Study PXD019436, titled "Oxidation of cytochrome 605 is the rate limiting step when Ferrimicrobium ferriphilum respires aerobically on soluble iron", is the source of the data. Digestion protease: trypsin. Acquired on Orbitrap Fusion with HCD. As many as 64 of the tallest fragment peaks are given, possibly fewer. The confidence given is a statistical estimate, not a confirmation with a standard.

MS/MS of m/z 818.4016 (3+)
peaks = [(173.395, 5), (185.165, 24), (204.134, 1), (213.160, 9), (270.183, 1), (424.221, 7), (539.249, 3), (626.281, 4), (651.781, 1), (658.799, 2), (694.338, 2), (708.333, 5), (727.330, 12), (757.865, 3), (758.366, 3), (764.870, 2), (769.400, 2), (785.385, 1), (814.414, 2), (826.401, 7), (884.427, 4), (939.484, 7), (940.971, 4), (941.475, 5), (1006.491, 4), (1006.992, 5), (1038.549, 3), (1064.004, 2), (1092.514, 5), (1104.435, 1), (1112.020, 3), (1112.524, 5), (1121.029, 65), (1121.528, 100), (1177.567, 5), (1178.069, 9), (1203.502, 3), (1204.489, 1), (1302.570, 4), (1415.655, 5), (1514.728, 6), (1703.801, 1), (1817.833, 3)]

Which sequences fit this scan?
VIGGDMLDDDREVVLVTSN[Deamidated]GYGK - very high, 98%

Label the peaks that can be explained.
y2 at 204.134; y4 at 424.221; y5 at 539.249; y6 at 626.281; y7 at 727.330; y8 at 826.401; y9 at 939.484; y10 at 1038.549; y14^2+ at 769.400; y16^2+ at 884.427; y17^2+ at 940.971; y18^2+ at 1006.491; y19^2+ at 1064.004; y20^2+ at 1092.514; y21^2+ at 1121.029; y22^2+ at 1177.567; y22^3+ at 785.385; b2 at 213.160; b3 at 270.183; b12^2+ at 658.799; b13 at 1415.655; b13^2+ at 708.333; b14 at 1514.728; b14^2+ at 757.865; b15^2+ at 814.414; y21-H2O^2+ at 1112.020; a2 at 185.165; b14^2+ 13C at 758.366; y17^2+ 13C at 941.475; y18^2+ 13C at 1006.992; y21-H2O^2+ 13C at 1112.524; y21^2+ 13C at 1121.528; y22^2+ 13C at 1178.069